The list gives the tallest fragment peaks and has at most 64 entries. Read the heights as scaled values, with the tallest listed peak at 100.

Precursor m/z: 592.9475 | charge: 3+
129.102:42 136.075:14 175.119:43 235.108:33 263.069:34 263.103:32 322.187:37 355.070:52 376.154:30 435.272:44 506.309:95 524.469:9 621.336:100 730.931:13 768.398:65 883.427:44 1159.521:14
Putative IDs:
#1 M(ox)DLK(gg)EFDFDALFR | 99%
Formula: C80H117N19O25S
Precursor mass error: +1.0 ppm
Matched intensity: 79%
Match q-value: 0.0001
Protein: Cyclic AMP-dependent transcription factor ATF-4 (Atf4, Q06507)
Neutral mass: 1775.821 Da
Peak identities:
  175.12 y1
  235.11 internal FD-CO
  263.07 b2
  263.10 internal FD
  322.19 y2
  376.15 b3
  435.27 y3
  506.31 y4
  621.34 y5
  768.40 y6
  883.43 y7

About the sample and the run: Biological source: Mus musculus. Recorded for this sample: material: macrophages; treatment: interleukin-4; extract: K-ε-GG ubiquitin remnant peptide enrichment. Protease: trypsin. Acquisition details: instrument Q Exactive, fragmentation HCD.